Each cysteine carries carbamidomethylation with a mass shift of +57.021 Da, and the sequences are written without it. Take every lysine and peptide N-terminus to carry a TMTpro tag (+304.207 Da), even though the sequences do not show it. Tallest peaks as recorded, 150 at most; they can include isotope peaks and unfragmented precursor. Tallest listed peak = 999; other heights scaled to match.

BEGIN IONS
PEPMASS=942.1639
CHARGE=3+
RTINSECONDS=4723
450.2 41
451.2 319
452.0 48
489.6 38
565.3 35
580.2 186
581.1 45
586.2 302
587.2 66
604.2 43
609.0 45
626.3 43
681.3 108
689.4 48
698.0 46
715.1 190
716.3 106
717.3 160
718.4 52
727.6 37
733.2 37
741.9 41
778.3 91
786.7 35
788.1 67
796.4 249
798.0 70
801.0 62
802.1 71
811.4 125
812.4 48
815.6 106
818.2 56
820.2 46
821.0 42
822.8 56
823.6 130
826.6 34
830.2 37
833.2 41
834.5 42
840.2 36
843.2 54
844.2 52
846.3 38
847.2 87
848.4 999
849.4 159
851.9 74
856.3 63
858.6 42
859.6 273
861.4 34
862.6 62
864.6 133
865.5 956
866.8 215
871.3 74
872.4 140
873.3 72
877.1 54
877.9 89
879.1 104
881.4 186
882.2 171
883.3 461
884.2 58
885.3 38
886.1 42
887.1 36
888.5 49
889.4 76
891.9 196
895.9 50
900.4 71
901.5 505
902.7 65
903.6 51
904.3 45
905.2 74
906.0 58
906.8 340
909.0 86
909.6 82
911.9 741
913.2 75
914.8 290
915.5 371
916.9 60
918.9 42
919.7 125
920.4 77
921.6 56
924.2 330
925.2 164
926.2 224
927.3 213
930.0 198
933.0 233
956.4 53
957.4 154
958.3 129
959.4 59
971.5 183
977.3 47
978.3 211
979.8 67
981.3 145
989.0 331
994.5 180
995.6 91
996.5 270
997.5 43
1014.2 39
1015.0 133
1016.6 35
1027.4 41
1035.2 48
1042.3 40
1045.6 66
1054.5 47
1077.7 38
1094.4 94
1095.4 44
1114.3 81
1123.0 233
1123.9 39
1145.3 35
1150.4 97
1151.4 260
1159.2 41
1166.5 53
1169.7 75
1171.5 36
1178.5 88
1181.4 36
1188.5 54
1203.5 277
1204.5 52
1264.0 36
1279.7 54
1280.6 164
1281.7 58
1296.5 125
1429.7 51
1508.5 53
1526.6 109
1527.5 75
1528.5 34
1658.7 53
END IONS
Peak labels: 451.2 y(1) +K | 580.2 y(2) +E | 681.3 y(3) +T | 796.4 y(4) +D | 883.3 y(5) +S | 996.5 y(6) +L | 1166.5 y(8) +AV | 811.4 y(12)^2 | 989.0 y(15)^2 +PEE | 1054.5 y(16)^2 +M | 604.2 b(3) +EGI | 717.3 b(4) +L | 848.4 b(5) +M | 1203.5 b(8) +PEE | 1429.7 b(10) +PE | 715.1 b(10)^2 | 1658.7 b(12) +TQ | 865.5 b(13)^2 +A | 914.8 b(14)^2 +V | 971.5 b(15)^2 +L | 1015.0 b(16)^2 +S | 1123.0 b(18)^2 +DT | 586.2 b(3)-H2O | 1178.5 b(19)-H2O^2 | 581.1 y(2) isotope | 587.2 b(3)-H2O isotope | 718.4 b(4) isotope | 849.4 b(5) isotope | 884.2 y(5) isotope | 997.5 y(6) isotope | 1204.5 b(8) isotope
Best candidate: EGILMPEEPETQAVLSDTEK (prob. 99%)
Explained intensity: 36%
Cleavages seen: 13 of 19
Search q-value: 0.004
Protein: Titin (TTN, Q8WZ42)
Residues: 3847-3866
Observed mass: 2823.470 Da

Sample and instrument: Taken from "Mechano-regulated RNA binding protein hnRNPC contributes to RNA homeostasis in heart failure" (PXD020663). Source organism: Homo sapiens. The study asks how extracellular matrix remodelling in heart failure changes the RNA-binding protein hnRNPC, its localisation to the sarcomeric Z-disk, and alternative splicing. The proteomics part uses hnRNPC immunoprecipitation and TMT-labelled quantitative proteomics. The proteins had been digested by trypsin. Recorded with CID fragmentation (instrument: Orbitrap Fusion Lumos). The fragment scans are low resolution (about ±0.5 m/z).